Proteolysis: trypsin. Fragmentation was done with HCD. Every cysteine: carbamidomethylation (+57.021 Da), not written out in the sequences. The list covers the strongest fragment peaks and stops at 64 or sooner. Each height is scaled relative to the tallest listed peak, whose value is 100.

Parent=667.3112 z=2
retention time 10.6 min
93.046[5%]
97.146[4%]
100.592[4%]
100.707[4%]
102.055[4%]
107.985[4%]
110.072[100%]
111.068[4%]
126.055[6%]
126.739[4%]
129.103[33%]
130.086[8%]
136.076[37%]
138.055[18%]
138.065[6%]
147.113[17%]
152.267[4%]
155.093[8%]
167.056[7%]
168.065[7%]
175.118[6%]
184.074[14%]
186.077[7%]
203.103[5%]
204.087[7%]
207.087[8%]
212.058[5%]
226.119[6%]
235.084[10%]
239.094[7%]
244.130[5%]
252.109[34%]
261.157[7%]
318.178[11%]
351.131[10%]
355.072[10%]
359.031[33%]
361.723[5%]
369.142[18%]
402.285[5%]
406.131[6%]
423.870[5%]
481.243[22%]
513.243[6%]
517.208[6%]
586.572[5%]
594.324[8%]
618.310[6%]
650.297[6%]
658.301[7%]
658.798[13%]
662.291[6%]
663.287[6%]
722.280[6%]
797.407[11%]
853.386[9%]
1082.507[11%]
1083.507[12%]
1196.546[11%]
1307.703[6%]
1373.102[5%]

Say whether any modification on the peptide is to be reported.
The answer is no.

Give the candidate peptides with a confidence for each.
HNGTGGESIYGNK
Assignment confidence: almost certain

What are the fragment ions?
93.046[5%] [?]
97.146[4%] [?]
100.592[4%] [?]
100.707[4%] [?]
102.055[4%] [imm(E)]
107.985[4%] [?]
110.072[100%] [imm(H)]
111.068[4%] [?]
126.055[6%] [?]
126.739[4%] [?]
129.103[33%] [y1-H2O]
130.086[8%] [y1-NH3]
136.076[37%] [imm(Y)]
138.055[18%] [?]
138.065[6%] [?]
147.113[17%] [y1]
152.267[4%] [?]
155.093[8%] [?]
167.056[7%] [?]
168.065[7%] [?]
175.118[6%] [?]
184.074[14%] [?]
186.077[7%] [?]
203.103[5%] [?]
204.087[7%] [?]
207.087[8%] [?]
212.058[5%] [?]
226.119[6%] [?]
235.084[10%] [b2-NH3]
239.094[7%] [?]
244.130[5%] [y2-NH3]
252.109[34%] [b2]
261.157[7%] [y2]
318.178[11%] [y3]
351.131[10%] [?]
355.072[10%] [?]
359.031[33%] [?]
361.723[5%] [?]
369.142[18%] [?]
402.285[5%] [?]
406.131[6%] [?]
423.870[5%] [?]
481.243[22%] [y4]
513.243[6%] [y10++]
517.208[6%] [?]
586.572[5%] [?]
594.324[8%] [y5]
618.310[6%] [?]
650.297[6%] [?]
658.301[7%] [prec-H2O++]
658.798[13%] [prec-NH3++]
662.291[6%] [?]
663.287[6%] [?]
722.280[6%] [b8-H2O]
797.407[11%] [?]
853.386[9%] [b9]
1082.507[11%] [y11]
1083.507[12%] [y11 13C]
1196.546[11%] [y12]
1307.703[6%] [?]
1373.102[5%] [?]

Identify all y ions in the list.
y1, y2, y3, y4, y5, y10, y11 and y12.

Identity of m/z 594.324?
The ion y5 accounts for m/z 594.324: the last 5 residues (IYGNK), charge 1+.